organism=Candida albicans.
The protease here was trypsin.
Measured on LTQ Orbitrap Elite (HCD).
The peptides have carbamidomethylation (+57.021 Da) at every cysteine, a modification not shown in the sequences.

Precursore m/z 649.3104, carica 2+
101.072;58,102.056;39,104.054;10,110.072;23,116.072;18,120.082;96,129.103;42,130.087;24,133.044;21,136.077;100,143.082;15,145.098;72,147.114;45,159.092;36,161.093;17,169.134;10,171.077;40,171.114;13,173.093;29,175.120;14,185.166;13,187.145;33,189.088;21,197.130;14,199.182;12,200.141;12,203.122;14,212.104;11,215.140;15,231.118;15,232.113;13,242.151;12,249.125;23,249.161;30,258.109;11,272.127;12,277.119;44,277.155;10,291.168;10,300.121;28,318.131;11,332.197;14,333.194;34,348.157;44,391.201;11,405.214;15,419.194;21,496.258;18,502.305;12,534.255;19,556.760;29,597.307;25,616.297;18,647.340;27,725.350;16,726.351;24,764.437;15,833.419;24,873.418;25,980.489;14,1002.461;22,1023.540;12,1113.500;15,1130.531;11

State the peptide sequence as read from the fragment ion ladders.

Precursor m/z 649.3104, charge 2+, neutral mass 1296.606 Da.

y series read C-terminus first; origin at water plus a proton (19.018):
y1 147.114: +128.096 = K
y3 291.168: +144.054 = a mass that would fit G + S
y4 405.214: +114.046 = N
y5 534.255: +129.041 = E
y6 647.340: +113.085 = L/I
y7 833.419: +186.079 = W
y8 980.489: +147.070 = F
Final y -> MH+: 317.12 = a mass that would fit M + W

Here is the b series, read from the N-terminus and starting from a proton (1.007):
b2 189.088: +188.081 = a mass that would fit G + M, or S + T
b3 318.131: +129.043 = E

Putting the steps together: [gap 188.081]EFWLEN[gap 144.054]K. This is not a full sequence. L stands for leucine or isoleucine, which have the same mass.

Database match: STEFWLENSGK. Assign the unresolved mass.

188.081 Da is ST, whose residues add up to 188.080.
144.054 Da is SG, whose residues add up to 144.053.
Its calculated mass is 1296.599 Da, and the precursor gives 1296.606.

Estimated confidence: near certain, 99%
Ions assigned: 120.082 (immonium F), 147.114 (y1), 129.103 (y1-H2O), 171.077 (b2-H2O), 102.056 (immonium E), 159.092 (immonium W), 300.121 (b3-H2O), 647.340 (y6), 130.087 (y1-NH3), 833.419 (y7), 189.088 (b2), 534.255 (y5), 161.093 (a2), 405.214 (y4), 980.489 (y8), 318.131 (b3), 291.168 (y3)